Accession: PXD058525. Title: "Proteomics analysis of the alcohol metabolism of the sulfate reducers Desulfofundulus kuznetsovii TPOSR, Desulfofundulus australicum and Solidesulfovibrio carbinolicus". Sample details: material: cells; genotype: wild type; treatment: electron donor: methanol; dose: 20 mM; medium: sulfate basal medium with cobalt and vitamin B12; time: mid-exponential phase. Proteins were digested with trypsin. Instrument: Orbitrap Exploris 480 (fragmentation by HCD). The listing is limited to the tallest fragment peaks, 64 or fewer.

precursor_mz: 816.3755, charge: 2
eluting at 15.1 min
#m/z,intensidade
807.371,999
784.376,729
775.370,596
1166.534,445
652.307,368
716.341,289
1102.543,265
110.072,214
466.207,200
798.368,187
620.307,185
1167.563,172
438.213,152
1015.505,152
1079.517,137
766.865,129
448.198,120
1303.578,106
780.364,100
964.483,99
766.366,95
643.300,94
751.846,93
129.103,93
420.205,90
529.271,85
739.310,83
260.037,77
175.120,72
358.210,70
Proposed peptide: EAGAHSDALM[Oxidation]EEVTR
Assignment confidence: almost certain, 99%
Next best: none
Monoisotopic mass: 1630.7257 Da
Precursor mass error: +6.6 ppm
Cleavages seen: 9 of 14
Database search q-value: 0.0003
From protein: Ribonucleoside-diphosphate reductase (C3Y92_19175, A0A4P6HQG1)
Position in protein: 830-844
Fragment assignments: imm H at 110.072 | y1 at 175.120 | y3-17 at 358.210 | y7-18^2 at 438.213 | b5-18 at 448.198 | b5 at 466.207 | y11-64^2 at 620.307 | y11-18^2 at 643.300 | y11^2 at 652.307 | y13^2 at 716.341 | b8 at 739.310 | y14^2 at 751.846 | y6 at 780.364 | precursor-64^2 at 784.376 | precursor-18^2 at 807.371 | y8 at 964.483 | y9 at 1079.517 | y10-64 at 1102.543 | y10 at 1166.534 | y11 at 1303.578